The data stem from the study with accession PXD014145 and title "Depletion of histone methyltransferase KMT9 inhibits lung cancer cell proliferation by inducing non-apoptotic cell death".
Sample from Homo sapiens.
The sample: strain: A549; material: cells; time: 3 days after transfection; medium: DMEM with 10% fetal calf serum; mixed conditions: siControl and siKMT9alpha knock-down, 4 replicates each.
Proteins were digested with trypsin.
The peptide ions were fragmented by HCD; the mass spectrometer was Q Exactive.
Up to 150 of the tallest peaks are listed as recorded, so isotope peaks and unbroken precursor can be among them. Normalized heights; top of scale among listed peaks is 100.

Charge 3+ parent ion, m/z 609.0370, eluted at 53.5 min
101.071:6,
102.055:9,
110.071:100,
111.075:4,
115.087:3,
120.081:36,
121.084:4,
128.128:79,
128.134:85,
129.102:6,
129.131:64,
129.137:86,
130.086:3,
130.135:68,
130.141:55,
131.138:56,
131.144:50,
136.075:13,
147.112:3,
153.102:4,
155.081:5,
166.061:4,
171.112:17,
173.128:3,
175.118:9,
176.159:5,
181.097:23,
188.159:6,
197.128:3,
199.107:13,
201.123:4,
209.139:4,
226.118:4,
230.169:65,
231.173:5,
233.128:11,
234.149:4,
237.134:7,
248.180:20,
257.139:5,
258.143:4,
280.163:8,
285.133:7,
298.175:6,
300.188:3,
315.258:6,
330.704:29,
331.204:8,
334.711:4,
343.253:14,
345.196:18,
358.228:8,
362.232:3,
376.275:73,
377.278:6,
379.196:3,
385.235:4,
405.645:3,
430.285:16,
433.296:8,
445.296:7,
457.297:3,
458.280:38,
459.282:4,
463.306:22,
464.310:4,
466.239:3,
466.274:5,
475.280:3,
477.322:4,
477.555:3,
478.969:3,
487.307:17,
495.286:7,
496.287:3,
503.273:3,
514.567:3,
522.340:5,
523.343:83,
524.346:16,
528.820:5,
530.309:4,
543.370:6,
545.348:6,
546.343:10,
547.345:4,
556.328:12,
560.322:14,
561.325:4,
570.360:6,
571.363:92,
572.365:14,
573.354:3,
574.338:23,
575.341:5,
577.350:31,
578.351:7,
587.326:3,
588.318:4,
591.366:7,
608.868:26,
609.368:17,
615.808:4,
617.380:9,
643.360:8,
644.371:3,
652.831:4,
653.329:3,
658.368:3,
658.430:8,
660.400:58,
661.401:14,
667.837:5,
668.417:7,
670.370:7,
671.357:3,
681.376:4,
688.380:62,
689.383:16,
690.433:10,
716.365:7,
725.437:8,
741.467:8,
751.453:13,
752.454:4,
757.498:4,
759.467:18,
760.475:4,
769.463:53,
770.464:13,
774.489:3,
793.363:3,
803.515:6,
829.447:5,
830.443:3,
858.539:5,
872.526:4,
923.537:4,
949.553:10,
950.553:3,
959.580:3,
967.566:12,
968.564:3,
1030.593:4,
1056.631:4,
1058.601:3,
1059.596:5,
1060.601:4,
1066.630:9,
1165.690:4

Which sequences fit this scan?
(tmt)-DILPTPTVVHFK(tmt) (confident, 99%)

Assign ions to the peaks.
376.275 y1 +K(tmt); 523.343 y2 +F; 660.400 y3 +H; 330.704 y3²⁺; 759.467 y4 +V; 858.539 y5 +V; 959.580 y6 +T; 1056.631 y7 +P; 528.820 y7²⁺; 345.196 b1 +(tmt)-D; 458.280 b2 +I; 571.363 b3 +L; 668.417 b4 +P; 769.463 b5 +T; 967.566 b7 +PT; 1066.630 b8 +V; 1165.690 b9 +V; 751.453 b5-H2O; 949.553 b7-H2O; 430.285 a2; 543.370 a3; 741.467 a5; 171.112 internal-PT-CO; 173.128 internal-TV-CO; 181.097 internal-PT-H2O; 199.107 internal-PT; 201.123 internal-TV; 209.139 internal-VH-CO; 237.134 internal-VH; 257.139 internal-HF-CO; 280.163 internal-PTV-H2O; 285.133 internal-HF; 298.175 internal-PTV; 300.188 internal-TVV; 110.071 Imm-H; 120.081 Imm-F; 230.169 tag ion; 128.128 reporter; 128.134 reporter; 129.131 reporter; 129.137 reporter; 130.135 reporter; 130.141 reporter; 131.138 reporter; 131.144 reporter; 111.075 Imm-H isotope; 121.084 Imm-F isotope; 231.173 tag ion isotope; 331.204 y3²⁺ isotope; 377.278 y1 isotope; 459.282 b2 isotope; 524.346 y2 isotope; 572.365 b3 isotope; 661.401 y3 isotope; 752.454 b5-H2O isotope; 760.475 y4 isotope; 770.464 b5 isotope; 950.553 b7-H2O isotope; 968.564 b7 isotope